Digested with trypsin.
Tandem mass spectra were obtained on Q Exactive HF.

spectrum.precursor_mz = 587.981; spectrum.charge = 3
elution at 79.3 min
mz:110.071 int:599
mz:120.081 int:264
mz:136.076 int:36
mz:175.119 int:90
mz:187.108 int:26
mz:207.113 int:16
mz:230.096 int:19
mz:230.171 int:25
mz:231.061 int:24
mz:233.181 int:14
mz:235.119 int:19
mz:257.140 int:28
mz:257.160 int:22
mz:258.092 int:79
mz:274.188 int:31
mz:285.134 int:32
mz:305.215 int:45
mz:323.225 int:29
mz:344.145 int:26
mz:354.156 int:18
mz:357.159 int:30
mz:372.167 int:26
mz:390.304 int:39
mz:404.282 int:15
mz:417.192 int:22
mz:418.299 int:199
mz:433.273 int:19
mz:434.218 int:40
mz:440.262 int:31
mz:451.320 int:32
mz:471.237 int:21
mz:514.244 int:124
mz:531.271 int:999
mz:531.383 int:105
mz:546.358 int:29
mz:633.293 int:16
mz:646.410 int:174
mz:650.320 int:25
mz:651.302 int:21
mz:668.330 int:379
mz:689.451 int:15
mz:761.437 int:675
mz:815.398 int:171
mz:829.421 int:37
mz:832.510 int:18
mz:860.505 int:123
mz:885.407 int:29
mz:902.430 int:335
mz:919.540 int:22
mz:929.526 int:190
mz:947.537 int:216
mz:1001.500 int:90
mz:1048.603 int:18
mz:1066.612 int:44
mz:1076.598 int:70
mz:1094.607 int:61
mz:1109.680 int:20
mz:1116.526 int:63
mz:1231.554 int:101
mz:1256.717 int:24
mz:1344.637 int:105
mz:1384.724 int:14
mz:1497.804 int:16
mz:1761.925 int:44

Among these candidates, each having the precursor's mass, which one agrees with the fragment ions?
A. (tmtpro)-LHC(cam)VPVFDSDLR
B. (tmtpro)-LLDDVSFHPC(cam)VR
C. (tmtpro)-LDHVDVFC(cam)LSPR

Option B. The matched b and y ions number 3 for A, 18 for B and 3 for C.

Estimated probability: 99%
Matched peaks: 531.271 y4 | 761.437 b4 | 110.071 Imm-H | 668.330 y5 | 902.430 y7 | 120.081 Imm-F | 947.537 b6 | 418.299 b1 | 929.526 b6-H2O | 646.410 b3 | 815.398 y6 | 514.244 y4-NH3 | 860.505 b5 | 531.383 b2 | 1344.637 y11 | 1231.554 y10 | 175.119 y1 | 1001.500 y8 | 258.092 internal-PC(cam) | 1076.598 b7-H2O | 1116.526 y9 | 1094.607 b7 | 305.215 tag ion | 1761.925 precursor | 1066.612 a7 | 434.218 y3 | 390.304 a1 | 285.134 internal-FH | 274.188 y2 | 357.159 internal-PC(cam)V | 885.407 y7-NH3 | 257.140 internal-FH-CO | 187.108 internal-VS | 344.145 internal-LDD | 372.167 internal-SFH | 231.061 internal-DD | 257.160 y2-NH3 | 417.192 y3-NH3 | 919.540 a6 | 651.302 y5-NH3 | 471.237 internal-VSFH | 230.096 internal-PC(cam)-CO | 235.119 internal-HP | 832.510 a5 | 354.156 internal-SFH-H2O